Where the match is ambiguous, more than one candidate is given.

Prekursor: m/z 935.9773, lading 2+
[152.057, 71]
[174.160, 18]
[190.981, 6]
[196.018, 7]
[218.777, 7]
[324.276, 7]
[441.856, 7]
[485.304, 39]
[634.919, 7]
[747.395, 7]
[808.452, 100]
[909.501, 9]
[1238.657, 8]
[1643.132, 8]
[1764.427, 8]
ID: IMTASESLETPPEPIQK
Assignment confidence: very likely, 90%
PTMs: none | Monoisotopic mass: 1869.9394 Da | Matched intensity: 50% | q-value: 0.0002 | From protein: Breast cancer type 1 susceptibility protein homolog (brc-1, B6VQ60) | Residues: 278-294 | Taxon: Caenorhabditis elegans | Neutral mass: 1869.940 Da | Stretches of unproven order: I1-E6, S7-E9, P11-E13, P14-K17
Fragment annotation:
- 485.304: y4
- 808.452: y7
- 909.501: y8
- 1238.657: y11

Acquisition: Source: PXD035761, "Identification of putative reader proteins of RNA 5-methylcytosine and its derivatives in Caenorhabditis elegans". organism=Caenorhabditis elegans. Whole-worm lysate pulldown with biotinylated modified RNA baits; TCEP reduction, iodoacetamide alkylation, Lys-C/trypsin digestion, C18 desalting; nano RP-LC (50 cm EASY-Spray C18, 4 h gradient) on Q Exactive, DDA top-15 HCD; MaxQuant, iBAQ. The sample: material: whole worm lysate, RNA bait pulldown; time: gravid adult; medium: NGM plates with E. coli HB101. Digestion protease: trypsin. MS instrument: Q Exactive. Fragments with a clear isotope pattern were recalculated as singly charged ions.